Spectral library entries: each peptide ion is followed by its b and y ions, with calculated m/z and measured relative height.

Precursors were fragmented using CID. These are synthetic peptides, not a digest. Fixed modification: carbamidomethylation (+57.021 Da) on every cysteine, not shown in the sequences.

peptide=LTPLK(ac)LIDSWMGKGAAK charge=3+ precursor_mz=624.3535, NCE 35
(215.139,5) b2 / (638.840,2) y12^2+ / (708.465,2) b6 / (723.892,3) y13^2+ / (780.434,2) y14^2+ /
(828.961,100) y15^2+ / (879.485,2) y16^2+

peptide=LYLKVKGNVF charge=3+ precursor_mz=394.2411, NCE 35
(166.086,62) y1 / (265.155,3) y2 / (277.155,48) b2 / (332.195,1) y6^2+ / (373.252,4) b6^2+ /
(379.198,54) y3 / (452.784,60) y8^2+ / (458.784,8) b8^2+ / (508.319,100) b9^2+ / (518.334,2) b4 /
(534.316,28) y9^2+ / (617.402,2) b5 / (663.382,2) y6

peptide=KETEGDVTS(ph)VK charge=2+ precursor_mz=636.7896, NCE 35
(246.181,29) y2 / (258.145,33) b2 / (330.645,9) b6^2+ / (359.193,13) b3 / (380.180,6) b7^2+ /
(393.176,3) y7^2+ / (413.180,39) y3 / (430.703,8) b8^2+ / (457.697,15) y8^2+ / (488.235,48) b4 /
(508.221,46) y9^2+ / (514.227,68) y4 / (545.257,27) b5 / (563.737,31) b10^2+ / (572.742,74) y10^2+ /
(613.296,88) y5 / (660.284,100) b6 / (728.323,15) y6 / (759.352,54) b7 / (785.344,74) y7 /
(860.400,30) b8 / (914.387,20) y8 / (1015.434,85) y9 / (1027.398,15) b9 / (1126.466,80) b10 /
(1144.477,54) y10

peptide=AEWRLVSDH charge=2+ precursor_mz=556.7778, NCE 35
(156.077,1) y1 / (201.087,2) b2 / (271.104,5) y2 / (285.648,1) y5^2+ / (358.136,17) y3 /
(378.214,1) b6^2+ / (387.166,2) b3 / (421.730,1) b7^2+ / (457.204,100) y4 / (479.243,3) b8^2+ /
(521.259,22) y8^2+ / (543.267,9) b4 / (570.288,4) y5 / (656.352,8) b5 / (726.389,7) y6 /
(755.420,36) b6 / (842.452,10) b7 / (912.469,6) y7 / (957.479,55) b8

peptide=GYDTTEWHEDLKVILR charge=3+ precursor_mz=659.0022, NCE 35
(221.092,5) b2 / (288.203,1) y2 / (314.729,2) y5^2+ / (336.119,5) b3 / (371.271,20) y6^2+ /
(401.287,5) y3 / (428.784,4) y7^2+ / (437.167,4) b4 / (493.306,3) y8^2+ / (500.355,21) y4 /
(538.214,1) b5 / (561.835,14) y9^2+ / (628.450,4) y5 / (719.396,24) y11^2+ / (741.535,2) y6 /
(769.920,39) y12^2+ / (787.860,2) b13^2+ / (820.444,44) y13^2+ / (853.336,1) b7 / (856.561,3) y7 /
(877.957,100) y14^2+ / (900.944,2) b15^2+ / (985.604,4) y8 / (990.395,1) b8 / (1234.465,11) b10 /
(1347.549,2) b11